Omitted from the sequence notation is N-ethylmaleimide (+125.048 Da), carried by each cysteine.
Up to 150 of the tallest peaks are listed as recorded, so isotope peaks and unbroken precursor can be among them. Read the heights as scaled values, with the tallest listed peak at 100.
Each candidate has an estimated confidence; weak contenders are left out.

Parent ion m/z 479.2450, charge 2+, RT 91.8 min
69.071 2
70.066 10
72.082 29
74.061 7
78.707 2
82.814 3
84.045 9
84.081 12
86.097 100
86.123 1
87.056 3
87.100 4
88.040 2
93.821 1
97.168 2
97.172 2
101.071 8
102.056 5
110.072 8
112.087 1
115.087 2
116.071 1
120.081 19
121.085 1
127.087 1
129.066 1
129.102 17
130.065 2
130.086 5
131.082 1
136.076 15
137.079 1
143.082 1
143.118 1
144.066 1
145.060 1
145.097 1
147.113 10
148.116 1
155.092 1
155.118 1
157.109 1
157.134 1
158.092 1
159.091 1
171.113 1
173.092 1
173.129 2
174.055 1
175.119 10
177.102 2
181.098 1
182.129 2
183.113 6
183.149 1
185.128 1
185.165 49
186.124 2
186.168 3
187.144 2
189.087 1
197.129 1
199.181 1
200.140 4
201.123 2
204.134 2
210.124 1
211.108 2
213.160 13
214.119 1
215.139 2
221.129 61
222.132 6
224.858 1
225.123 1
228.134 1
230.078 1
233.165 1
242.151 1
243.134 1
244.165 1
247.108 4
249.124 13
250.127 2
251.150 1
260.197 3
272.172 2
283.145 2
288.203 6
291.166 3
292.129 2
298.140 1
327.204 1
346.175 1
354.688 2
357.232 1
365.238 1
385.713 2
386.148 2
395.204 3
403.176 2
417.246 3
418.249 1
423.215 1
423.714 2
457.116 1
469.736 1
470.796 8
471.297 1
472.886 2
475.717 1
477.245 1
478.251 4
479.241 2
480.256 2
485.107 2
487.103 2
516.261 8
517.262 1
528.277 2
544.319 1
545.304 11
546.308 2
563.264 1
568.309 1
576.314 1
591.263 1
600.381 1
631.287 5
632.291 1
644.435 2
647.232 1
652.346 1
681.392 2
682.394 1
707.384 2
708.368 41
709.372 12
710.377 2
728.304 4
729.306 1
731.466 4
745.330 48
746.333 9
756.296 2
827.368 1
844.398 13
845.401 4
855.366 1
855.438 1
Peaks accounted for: 175.119 y1; 403.176 y2; 516.261 y3; 631.287 y4; 745.330 y5; 844.398 y6; 213.160 b2; 327.204 b3; 157.109 y1-H2O; 158.092 y1-NH3; 386.148 y2-NH3; 728.304 y5-NH3; 827.368 y6-NH3; 185.165 a2; 186.124 int(VN-CO); 214.119 int(VN); 230.078 int(ND); 72.082 Imm-V; 86.097 Imm-L/I; 87.056 Imm-N; 88.040 Imm-D; 112.087 Imm-R-NH3; 87.100 Imm-L/I isotope; 186.168 a2 isotope; 517.262 y3 isotope; 632.291 y4 isotope; 729.306 y5-NH3 isotope; 746.333 y5 isotope; 845.401 y6 isotope
Plausible peptides:
- IVNDLCR | very high, 99%
Theoretical neutral mass: 956.4750 Da
Precursor mass error: +0.5 ppm
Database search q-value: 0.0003
Source protein: Protein unc-13 homolog 4B (stac, Q9VBY8)
Location: 740-746
Neutral mass: 956.475 Da
Residues whose order the peaks leave open: none

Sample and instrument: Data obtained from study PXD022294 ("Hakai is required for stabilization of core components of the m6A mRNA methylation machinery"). The sample is from Drosophila melanogaster. The sample: strain: S2R+; material: cells; genotype: control knockdown (lacZ dsRNA). enzyme=trypsin. MS2 spectra: HCD, acquired on Q Exactive Plus.